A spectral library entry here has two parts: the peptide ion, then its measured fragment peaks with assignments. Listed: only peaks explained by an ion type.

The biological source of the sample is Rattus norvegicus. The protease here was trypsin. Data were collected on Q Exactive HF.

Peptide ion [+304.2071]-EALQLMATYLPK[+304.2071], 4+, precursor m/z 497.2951
136.076:528 "imm. Y", 145.097:20 "internal AT-CO", 155.082:30 "internal AT-H2O", 173.092:38 "internal AT", 175.090:17 "internal MA-CO", 203.085:28 "internal MA",
214.155:21 "internal LQ-CO", 217.137:41 "internal LM-CO", 237.123:37 "internal TY-CO", 242.150:40 "internal LQ", 245.132:38 "internal LM", 265.118:21 "internal TY",
286.122:107 "internal MAT-H2O", 304.132:34 "internal MAT", 305.214:79 "tag ion", 406.263:26 "a1", 434.257:199 "b1", 451.320:421 "y1",
477.299:35 "a2", 505.294:610 "b2", 548.373:1000 "y2", 590.383:47 "a3", 618.378:545 "b3", 661.454:21 "y3",
718.442:55 "a4", 746.437:868 "b4", 831.526:20 "a5", 842.494:34 "b5-NH3", 859.520:383 "b5", 990.559:36 "b6"
Confidence: 99%

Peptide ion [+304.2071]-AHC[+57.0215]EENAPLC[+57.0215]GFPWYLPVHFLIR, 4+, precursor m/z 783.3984
110.071:72 "imm. H", 120.081:281 "imm. F", 136.076:140 "imm. Y", 159.092:90 "imm. W", 175.119:44 "y1", 183.149:67 "internal PL-CO",
211.144:38 "internal PL", 218.059:43 "internal C[+57.0215]G", 256.144:113 "internal PW-CO", 284.139:169 "internal PW", 365.128:35 "internal C[+57.0215]GF", 371.174:56 "internal PLC[+57.0215]",
376.251:64 "b1", 428.196:42 "internal PLC[+57.0215]G", 447.203:106 "internal PWY", 513.310:140 "b2", 548.355:58 "y4", 575.265:39 "internal PLC[+57.0215]GF",
594.340:33 "internal PVHFL", 645.346:66 "a3", 673.341:91 "b3", 685.414:156 "y5", 720.910:59 "y11 2+", 774.389:36 "a4",
802.384:147 "b4", 864.510:38 "y7-NH3", 881.535:965 "y7", 931.426:180 "b5", 977.599:45 "y8-NH3", 994.620:275 "y8",
1017.475:59 "a6", 1027.452:56 "b6-H2O", 1045.469:490 "b6", 1088.511:78 "a7", 1099.482:65 "b7-NH3", 1116.506:1000 "b7",
1157.683:287 "y9", 1213.559:138 "b8", 1298.648:40 "a9", 1326.644:167 "b9", 1343.764:120 "y10", 1440.816:428 "y11",
1458.678:37 "a10", 1486.674:68 "b10", 1543.695:238 "b11", 1662.769:136 "a12", 1690.763:130 "b12"
Confidence: 99%

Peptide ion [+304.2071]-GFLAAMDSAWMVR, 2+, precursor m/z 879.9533
120.081:205 "imm. F", 158.092:48 "y1-NH3", 159.092:249 "imm. W", 175.119:308 "y1", 257.161:48 "y2-NH3", 305.214:138 "tag ion",
362.236:155 "b1", 388.202:44 "y3-NH3", 405.228:48 "y3", 481.309:70 "a2", 509.304:179 "b2", 591.307:51 "y4",
594.394:47 "a3", 622.388:190 "b3", 662.343:62 "y5", 693.426:192 "b4", 749.376:1000 "y6", 764.463:278 "b5",
847.377:35 "y7-NH3", 864.400:84 "y7", 1010.531:189 "b7", 1066.480:171 "y9", 1079.552:41 "b8-H2O", 1097.561:82 "b8",
1137.517:240 "y10", 1150.588:94 "b9-H2O", 1168.598:185 "b9", 1250.603:164 "y11", 1354.681:57 "b10"
Confidence: 99%

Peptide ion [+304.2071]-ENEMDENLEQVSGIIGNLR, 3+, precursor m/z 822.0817
175.119:91 "y1", 200.139:67 "internal NL-CO", 226.082:35 "internal NE-H2O", 228.134:47 "internal NL", 240.098:46 "internal EQ-H2O", 243.134:43 "internal LE",
244.093:44 "internal NE", 245.077:109 "internal DE", 247.075:48 "internal MD", 258.108:43 "internal EQ", 285.155:27 "internal IGN", 288.203:34 "y2",
305.214:34 "tag ion", 341.109:27 "internal DEN-H2O", 357.178:52 "internal ENL", 359.119:53 "internal DEN", 402.246:28 "y3", 434.257:77 "b1",
442.241:28 "y4-NH3", 459.267:202 "y4", 548.300:78 "b2", 572.351:219 "y5", 649.348:31 "a3", 677.342:402 "b3",
742.457:373 "y7", 780.386:35 "a4", 790.373:32 "b4-H2O", 808.382:435 "b4", 812.462:28 "y8-NH3", 829.488:1000 "y8",
905.398:29 "b5-H2O", 923.409:484 "b5", 928.557:380 "y9", 1024.457:32 "a6", 1038.604:55 "y10-H2O", 1039.591:86 "y10-NH3",
1052.452:351 "b6", 1056.616:351 "y10", 1138.500:46 "a7", 1148.483:29 "b7-H2O", 1149.472:42 "b7-NH3", 1166.494:544 "b7",
1167.648:34 "y11-H2O", 1168.637:33 "y11-NH3", 1185.658:281 "y11", 1279.579:399 "b8", 1298.742:43 "y12", 1391.596:67 "b9-NH3",
1408.622:181 "b9", 1519.654:34 "b10-NH3", 1635.747:32 "b11"
Confidence: 99%

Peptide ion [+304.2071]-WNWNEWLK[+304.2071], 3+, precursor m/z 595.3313
159.092:1000 "imm. W", 216.098:23 "internal NE-CO", 226.082:58 "internal NE-H2O", 244.093:51 "internal NE", 301.129:44 "internal NW", 305.214:100 "tag ion",
430.172:18 "internal WNE", 451.320:872 "y1", 463.299:65 "a1", 491.294:203 "b1", 564.404:692 "y2", 577.342:64 "a2",
605.337:556 "b2", 733.457:53 "y3-NH3", 750.483:193 "y3", 763.421:173 "a3", 774.388:39 "b3-NH3", 791.415:222 "b3",
861.514:22 "y4-H2O", 877.461:41 "a4", 879.527:48 "y4", 888.430:32 "b4-NH3", 905.458:192 "b4", 1006.507:88 "a5",
1017.474:88 "b5-NH3", 1034.501:478 "b5", 1203.554:18 "b6-NH3", 1220.580:27 "b6"
Confidence: 99%